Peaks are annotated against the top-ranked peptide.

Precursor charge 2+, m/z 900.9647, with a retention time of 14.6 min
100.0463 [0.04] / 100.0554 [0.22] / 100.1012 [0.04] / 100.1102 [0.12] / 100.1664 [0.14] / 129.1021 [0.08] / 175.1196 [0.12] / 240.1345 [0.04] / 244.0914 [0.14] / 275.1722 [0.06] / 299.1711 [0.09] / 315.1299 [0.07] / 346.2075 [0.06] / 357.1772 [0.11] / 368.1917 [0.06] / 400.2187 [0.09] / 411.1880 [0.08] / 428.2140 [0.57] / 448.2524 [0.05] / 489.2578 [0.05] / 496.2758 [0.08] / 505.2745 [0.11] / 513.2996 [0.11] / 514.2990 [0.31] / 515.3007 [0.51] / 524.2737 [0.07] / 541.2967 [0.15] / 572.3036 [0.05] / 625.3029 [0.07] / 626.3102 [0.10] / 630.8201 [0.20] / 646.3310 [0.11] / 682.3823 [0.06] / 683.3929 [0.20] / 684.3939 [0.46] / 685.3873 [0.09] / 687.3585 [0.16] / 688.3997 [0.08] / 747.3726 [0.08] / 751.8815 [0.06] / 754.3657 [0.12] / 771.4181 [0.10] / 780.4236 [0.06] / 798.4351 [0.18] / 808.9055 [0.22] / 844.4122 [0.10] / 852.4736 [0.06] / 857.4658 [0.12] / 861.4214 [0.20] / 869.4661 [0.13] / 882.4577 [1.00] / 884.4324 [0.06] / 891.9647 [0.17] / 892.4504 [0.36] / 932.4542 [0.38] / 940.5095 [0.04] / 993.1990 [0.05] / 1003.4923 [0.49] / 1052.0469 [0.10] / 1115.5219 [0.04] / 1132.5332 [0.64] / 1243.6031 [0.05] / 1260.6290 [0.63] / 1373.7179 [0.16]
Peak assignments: y1 +R = 175.1196, y4 +SSV = 448.2524, y5 +G = 505.2745, y7 +NQ = 747.3726, y8 +N = 861.4214, y9 +A = 932.4542, y10 +A = 1003.4923, y11 +E = 1132.5332, y12 +K = 1260.6290, y12^2+ = 630.8201, y13 +I = 1373.7179, y13^2+ = 687.3585, y14^2+ +E = 751.8815, y15^2+ +N = 808.9055, y16^2+ +A = 844.4122, b3 +LAN = 299.1711, b4 +E = 428.2140, b5 +I = 541.2967, b7 +KE = 798.4351, b8 +A = 869.4661, b9 +A = 940.5095, y11-NH3 = 1115.5219, y12-NH3 = 1243.6031, b4-NH3 = 411.1880, b5-NH3 = 524.2737, b7-H2O = 780.4236, a4 = 400.2187, a5 = 513.2996, precursor-H2O^2+ = 891.9647, precursor-NH3^2+ = 892.4504, int. NE = 244.0914, int. ANE = 315.1299, int. NEI = 357.1772
Putative peptide: LANEIKEAANNQGSSVR
Certainty: 99%
Modified residues: none
Elemental formula: C73H125N25O28
Calculated monoisotopic mass: 1799.9126 Da
Error: +1.3 ppm
Share of listed intensity explained: 57%
Cleavages seen: 13 of 16
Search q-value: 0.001
Species: Akkermansia muciniphila

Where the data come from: Biological source: Akkermansia muciniphila ATCC BAA-835. Cell pellets lysed by sonication in Tris buffer, proteins reduced, alkylated and trypsin digested; peptides analysed by nanoLC-MS/MS on an nLC1000 with an Orbitrap Exploris 480. Sample conditions: strain: MucT (ATCC BAA-835); material: cells; medium: basal medium; treatment: vehicle control; time: 12 h. The digest was prepared with trypsin. Instrument: Orbitrap Exploris 480, HCD.